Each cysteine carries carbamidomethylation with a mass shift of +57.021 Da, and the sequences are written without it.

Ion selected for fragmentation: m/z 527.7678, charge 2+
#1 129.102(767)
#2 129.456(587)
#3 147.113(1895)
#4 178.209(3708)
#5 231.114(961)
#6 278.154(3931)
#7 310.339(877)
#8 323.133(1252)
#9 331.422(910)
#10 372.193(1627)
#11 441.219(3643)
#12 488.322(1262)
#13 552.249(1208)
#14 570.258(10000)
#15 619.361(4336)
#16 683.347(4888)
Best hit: [Gln->pyro-Glu]-QFLIEYMK
Match probability: 0.99
Modified residues: cyclisation to pyroglutamate on the N-terminus | Elemental formula: C51H75N9O13S | Mass error: +0.5 ppm | Intensity explained: 69% | Cleavages seen: 5 of 7 | From protein: Uncharacterized protein LOC113500911 (LOC113500911, A0A7E5WAG9)
Peaks accounted for: {"y_1-H2O": 129.102, "y_1": 147.113, "a_2": 231.114, "y_2": 278.154, "b_3": 372.193, "y_3": 441.219, "y_4-H2O": 552.249, "y_4": 570.258, "y_5": 683.347}

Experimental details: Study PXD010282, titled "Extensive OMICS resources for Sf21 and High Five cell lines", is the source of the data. The study's record names Spodoptera frugiperda and Trichoplusia ni. Sample conditions: strain: High Five; material: cells; extract: tryptic peptides, high pH reversed-phase prefractionated; method: MaxQuant Andromeda peak list, HCD FTMS. Enzyme used for proteolysis: trypsin. Peaks come from MaxQuant's processed lists, in which most multiply charged fragments are given as 1+.